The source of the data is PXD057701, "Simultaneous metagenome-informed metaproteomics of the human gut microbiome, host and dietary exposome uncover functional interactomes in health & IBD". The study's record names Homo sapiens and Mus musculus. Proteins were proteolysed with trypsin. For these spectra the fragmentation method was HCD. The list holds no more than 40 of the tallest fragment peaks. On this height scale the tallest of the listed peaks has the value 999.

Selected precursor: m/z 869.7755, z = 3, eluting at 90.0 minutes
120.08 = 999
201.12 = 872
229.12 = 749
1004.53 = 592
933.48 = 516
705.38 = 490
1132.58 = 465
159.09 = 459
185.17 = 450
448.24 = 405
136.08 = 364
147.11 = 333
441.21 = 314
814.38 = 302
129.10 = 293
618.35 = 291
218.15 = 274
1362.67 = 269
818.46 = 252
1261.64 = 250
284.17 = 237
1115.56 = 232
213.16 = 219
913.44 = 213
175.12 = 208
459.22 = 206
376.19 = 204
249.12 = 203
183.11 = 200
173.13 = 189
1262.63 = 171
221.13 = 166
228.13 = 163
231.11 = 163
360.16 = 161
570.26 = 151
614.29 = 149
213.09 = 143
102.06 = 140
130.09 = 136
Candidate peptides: {"VLGPDSAANLELINTWVAENTN[Deamidated]HK": "55%", "VLGPDSAANLELINTWVAEN[Deamidated]TNHK": "30%"}
Localization is not certain.
Protein: Plasma protease C1 inhibitor (Serping1, P97290)
Position in protein: 255-278
Measured neutral mass: 2606.305 Da
Peak identities for the leading candidate: Imm-E at 102.06, y1-H2O at 129.10, y1-NH3 at 130.09, y1 at 147.11, Imm-W at 159.09, a2 at 185.17, b2 at 213.16, y2 at 284.17, y5 at 614.29, y7 at 814.38, y8 at 913.44